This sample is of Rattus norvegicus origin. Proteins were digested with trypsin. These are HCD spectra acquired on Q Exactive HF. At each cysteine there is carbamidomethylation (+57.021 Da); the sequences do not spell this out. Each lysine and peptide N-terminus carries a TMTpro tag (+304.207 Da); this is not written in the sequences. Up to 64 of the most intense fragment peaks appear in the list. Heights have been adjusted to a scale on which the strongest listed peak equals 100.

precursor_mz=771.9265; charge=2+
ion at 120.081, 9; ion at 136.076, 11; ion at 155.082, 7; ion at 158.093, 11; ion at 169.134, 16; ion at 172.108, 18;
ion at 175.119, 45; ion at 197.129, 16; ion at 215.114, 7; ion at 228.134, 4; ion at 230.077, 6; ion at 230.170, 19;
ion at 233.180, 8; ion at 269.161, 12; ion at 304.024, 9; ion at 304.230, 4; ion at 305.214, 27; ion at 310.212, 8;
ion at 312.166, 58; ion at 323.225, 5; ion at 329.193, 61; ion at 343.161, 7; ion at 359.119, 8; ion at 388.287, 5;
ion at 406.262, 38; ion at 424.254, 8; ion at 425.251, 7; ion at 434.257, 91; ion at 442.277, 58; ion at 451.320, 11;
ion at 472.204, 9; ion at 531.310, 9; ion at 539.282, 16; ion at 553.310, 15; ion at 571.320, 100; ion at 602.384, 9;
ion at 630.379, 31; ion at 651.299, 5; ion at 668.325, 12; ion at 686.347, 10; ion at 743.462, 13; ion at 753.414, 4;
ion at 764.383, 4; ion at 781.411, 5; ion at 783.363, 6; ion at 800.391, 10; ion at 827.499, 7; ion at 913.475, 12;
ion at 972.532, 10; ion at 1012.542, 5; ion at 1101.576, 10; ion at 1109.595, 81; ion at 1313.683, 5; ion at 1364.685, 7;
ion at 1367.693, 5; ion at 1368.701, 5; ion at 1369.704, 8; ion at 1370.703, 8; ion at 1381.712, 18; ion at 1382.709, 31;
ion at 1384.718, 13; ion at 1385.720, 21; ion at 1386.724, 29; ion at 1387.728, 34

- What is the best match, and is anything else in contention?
  EPVLNDELPGR, probability 0.99

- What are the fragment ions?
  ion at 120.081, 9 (?); ion at 136.076, 11 (?); ion at 155.082, 7 (internal PG); ion at 158.093, 11 (y1-NH3); ion at 169.134, 16 (internal PV-CO); ion at 172.108, 18 (?);
ion at 175.119, 45 (y1); ion at 197.129, 16 (internal PV); ion at 215.114, 7 (y2-NH3); ion at 228.134, 4 (internal LN); ion at 230.077, 6 (internal ND); ion at 230.170, 19 (?);
ion at 233.180, 8 (?); ion at 269.161, 12 (?); ion at 304.024, 9 (?); ion at 304.230, 4 (?); ion at 305.214, 27 (cleaved tag); ion at 310.212, 8 (internal PVL);
ion at 312.166, 58 (y3-NH3); ion at 323.225, 5 (?); ion at 329.193, 61 (y3); ion at 343.161, 7 (internal LND); ion at 359.119, 8 (internal NDE); ion at 388.287, 5 (?);
ion at 406.262, 38 (a1); ion at 424.254, 8 (internal PVLN); ion at 425.251, 7 (y4-NH3); ion at 434.257, 91 (b1); ion at 442.277, 58 (y4); ion at 451.320, 11 (?);
ion at 472.204, 9 (internal LNDE); ion at 531.310, 9 (b2); ion at 539.282, 16 (internal PVLND); ion at 553.310, 15 (y5-H2O); ion at 571.320, 100 (y5); ion at 602.384, 9 (a3);
ion at 630.379, 31 (b3); ion at 651.299, 5 (?); ion at 668.325, 12 (internal PVLNDE); ion at 686.347, 10 (y6); ion at 743.462, 13 (b4); ion at 753.414, 4 (?);
ion at 764.383, 4 (?); ion at 781.411, 5 (?); ion at 783.363, 6 (y7-NH3); ion at 800.391, 10 (y7); ion at 827.499, 7 (?); ion at 913.475, 12 (y8);
ion at 972.532, 10 (b6); ion at 1012.542, 5 (y9); ion at 1101.576, 10 (b7); ion at 1109.595, 81 (y10); ion at 1313.683, 5 (?); ion at 1364.685, 7 (?);
ion at 1367.693, 5 (?); ion at 1368.701, 5 (?); ion at 1369.704, 8 (?); ion at 1370.703, 8 (?); ion at 1381.712, 18 (?); ion at 1382.709, 31 (?);
ion at 1384.718, 13 (?); ion at 1385.720, 21 (?); ion at 1386.724, 29 (?); ion at 1387.728, 34 (?)

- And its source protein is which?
  Flavin-containing monooxygenase 1 (Fmo1, P36365), residues 281 to 291.

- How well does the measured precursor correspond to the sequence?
  We calculate m/z 771.9260, so the error is +0.7 ppm.

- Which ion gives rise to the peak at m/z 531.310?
  mz=531.310; ion=b2; description=the first 2 residues (EP), charge 1+

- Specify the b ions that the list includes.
  b1, b2, b3, b4, b6 and b7.